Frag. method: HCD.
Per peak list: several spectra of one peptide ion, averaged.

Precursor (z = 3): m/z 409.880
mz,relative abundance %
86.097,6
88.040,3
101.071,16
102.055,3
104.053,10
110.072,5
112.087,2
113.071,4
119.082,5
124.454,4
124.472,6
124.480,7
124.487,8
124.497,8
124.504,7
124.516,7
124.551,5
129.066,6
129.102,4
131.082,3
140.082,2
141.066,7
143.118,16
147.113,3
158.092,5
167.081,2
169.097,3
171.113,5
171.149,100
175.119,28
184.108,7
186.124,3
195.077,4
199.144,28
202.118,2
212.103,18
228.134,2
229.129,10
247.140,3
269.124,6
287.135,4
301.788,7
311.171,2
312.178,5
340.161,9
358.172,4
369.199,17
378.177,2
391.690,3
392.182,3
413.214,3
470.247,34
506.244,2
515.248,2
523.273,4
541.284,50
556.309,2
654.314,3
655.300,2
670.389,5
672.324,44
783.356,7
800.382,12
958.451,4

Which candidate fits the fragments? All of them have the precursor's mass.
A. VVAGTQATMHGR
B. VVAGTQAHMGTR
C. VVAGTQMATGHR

C (VVAGTQMATGHR).

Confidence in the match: secure
Assignments: 175.119 (y1) | 312.178 (y2) | 369.199 (y3) | 470.247 (y4) | 541.284 (y5) | 672.324 (y6) | 800.382 (y7) | 958.451 (y9) | 515.248 (y10(2+)) | 199.144 (b2) | 556.309 (b6) | 158.092 (y1-NH3) | 523.273 (y5-H2O) | 654.314 (y6-H2O) | 655.300 (y6-NH3) | 783.356 (y7-NH3) | 391.690 (y7-H2O(2+)) | 392.182 (y7-NH3(2+)) | 506.244 (y10-H2O(2+)) | 171.149 (a2) | 129.066 (internal AG) | 143.118 (internal VA-CO) | 171.113 (internal VA) | 228.134 (internal VAG) | 269.124 (internal GTQ-H2O) | 287.135 (internal GTQ) | 358.172 (internal AGTQ) | 101.071 (imm. Q) | 104.053 (imm. M) | 110.072 (imm. H) | 112.087 (imm. R-NH3)